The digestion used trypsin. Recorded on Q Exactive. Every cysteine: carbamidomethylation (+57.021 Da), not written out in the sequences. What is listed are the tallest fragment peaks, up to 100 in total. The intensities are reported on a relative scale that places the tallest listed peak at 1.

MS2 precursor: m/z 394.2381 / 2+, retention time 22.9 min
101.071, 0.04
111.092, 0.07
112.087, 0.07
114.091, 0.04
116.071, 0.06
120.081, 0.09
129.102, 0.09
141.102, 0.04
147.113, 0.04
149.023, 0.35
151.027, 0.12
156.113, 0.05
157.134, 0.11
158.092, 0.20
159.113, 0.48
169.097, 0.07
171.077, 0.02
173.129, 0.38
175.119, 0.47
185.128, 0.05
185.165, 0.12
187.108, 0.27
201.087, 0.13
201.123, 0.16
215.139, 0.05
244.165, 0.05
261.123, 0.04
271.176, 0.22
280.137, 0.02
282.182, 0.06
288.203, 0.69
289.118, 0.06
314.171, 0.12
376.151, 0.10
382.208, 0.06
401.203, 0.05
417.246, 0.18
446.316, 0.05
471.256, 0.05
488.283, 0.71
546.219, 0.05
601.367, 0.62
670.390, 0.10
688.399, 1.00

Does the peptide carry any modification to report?
No, there is none to report.

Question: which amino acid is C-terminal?
That is arginine (R).

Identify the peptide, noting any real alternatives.
1) VSLAELR	secure

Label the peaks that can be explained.
175.12 y1 | 288.20 y2 | 417.25 y3 | 488.28 y4 | 601.37 y5 | 688.40 y6 | 187.11 b2 | 158.09 y1-NH3 | 271.18 y2-NH3 | 471.26 y4-NH3 | 670.39 y6-H2O | 169.10 b2-H2O | 282.18 b3-H2O | 159.11 a2 | 157.13 LA-CO internal | 173.13 SL-CO internal | 185.13 LA internal | 201.09 AE internal | 201.12 SL internal | 314.17 LAE internal | 401.20 SLAE internal | 112.09 imm(R-NH3)